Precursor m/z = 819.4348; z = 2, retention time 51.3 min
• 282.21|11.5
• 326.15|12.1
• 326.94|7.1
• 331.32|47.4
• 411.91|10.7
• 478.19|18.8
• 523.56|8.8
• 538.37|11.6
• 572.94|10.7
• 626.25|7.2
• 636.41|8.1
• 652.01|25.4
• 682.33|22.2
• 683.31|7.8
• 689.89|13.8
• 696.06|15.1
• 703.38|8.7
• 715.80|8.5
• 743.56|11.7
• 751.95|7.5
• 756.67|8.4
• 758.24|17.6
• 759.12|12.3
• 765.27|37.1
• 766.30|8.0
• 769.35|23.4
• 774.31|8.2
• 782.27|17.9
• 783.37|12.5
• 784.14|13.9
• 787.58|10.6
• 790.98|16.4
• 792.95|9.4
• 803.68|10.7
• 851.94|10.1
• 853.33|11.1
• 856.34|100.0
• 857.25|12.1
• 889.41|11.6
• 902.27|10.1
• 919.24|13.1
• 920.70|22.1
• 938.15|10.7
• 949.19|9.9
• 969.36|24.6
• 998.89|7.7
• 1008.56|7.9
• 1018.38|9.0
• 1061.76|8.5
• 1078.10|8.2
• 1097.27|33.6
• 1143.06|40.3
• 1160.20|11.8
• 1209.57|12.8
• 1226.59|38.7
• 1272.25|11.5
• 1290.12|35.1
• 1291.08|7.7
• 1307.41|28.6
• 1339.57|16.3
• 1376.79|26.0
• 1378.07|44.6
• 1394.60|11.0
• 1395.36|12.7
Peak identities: 331.32: y3 +SPK, 478.19: y4 +F, 682.33: y6 +GF, 769.35: y7 +S, 856.34: y8 +S, 969.36: y9 +L, 1097.27: y10 +Q, 1226.59: y11 +E, 1339.57: y12 +I, 782.27: b6, 1307.41: b11, 1394.60: b12 +S, 1209.57: y11-NH3, 282.21: b2-NH3, 765.27: b6-NH3, 683.31: y6 iso1, 766.30: b6-NH3 iso1, 857.25: y8 iso1
Proposed sequence: [Carbamidomethyl]-QIIEQLSSGFFSPK
Est. probability: 0.50
Precursor neutral mass: 1636.855 Da

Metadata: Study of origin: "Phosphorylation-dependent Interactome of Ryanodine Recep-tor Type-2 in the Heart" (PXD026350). The biological material was derived from Mus musculus. The study maps proteins that bind the cardiac ryanodine receptor RyR2 in mouse ventricles and asks how phosphorylation at serine 2814 changes these interactions. Wild-type ventricular lysates were pulled down with anti-RyR2 antibody, IgG isotype control or beads only. Parallel anti-RyR2 pull-downs were done from wild-type, S2814A (non-phosphorylatable) and S2814D (phosphomimetic) knock-in mice. The sample: material: heart ventricle lysate. enzyme=trypsin. Setup: LTQ Orbitrap Discovery, CID. Fragment masses are of low resolution, good to about 0.5 m/z.